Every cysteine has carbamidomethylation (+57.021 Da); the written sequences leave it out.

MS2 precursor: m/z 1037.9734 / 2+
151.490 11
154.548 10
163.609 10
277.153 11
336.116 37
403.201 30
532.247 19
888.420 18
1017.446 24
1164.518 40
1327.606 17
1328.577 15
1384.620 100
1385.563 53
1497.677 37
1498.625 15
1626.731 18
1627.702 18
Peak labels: 1384.620 y12, 1164.518 y10, 336.116 b3, 1497.677 y13, 403.201 y4, 1017.446 y9, 532.247 y5, 888.420 y8, 1626.731 y14, 1327.606 y11, 277.153 YL internal
Proposed sequence: GDYLELGYFEQEVEGGNR (near certain, 99%)
Modifications: none
Chemical formula: C91H131N23O33
Calculated monoisotopic mass: 2073.9280 Da
Share of listed intensity explained: 73%
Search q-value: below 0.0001
Taxon: Streptococcus pneumoniae
Observed mass: 2073.932 Da

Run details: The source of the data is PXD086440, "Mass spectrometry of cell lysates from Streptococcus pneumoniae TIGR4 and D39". Species in the dataset: Streptococcus pneumoniae TIGR4 and Streptococcus pneumoniae D39. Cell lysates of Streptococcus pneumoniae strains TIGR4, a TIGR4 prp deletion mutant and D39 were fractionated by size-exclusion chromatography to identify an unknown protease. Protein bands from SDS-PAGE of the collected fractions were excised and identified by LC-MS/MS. Experimental condition: strain: D39; genotype: wild type; material: cell lysate; extract: size-exclusion fractions 4-5, >10 kDa, SDS-PAGE band. Enzyme: trypsin. The data come from Q Exactive HF.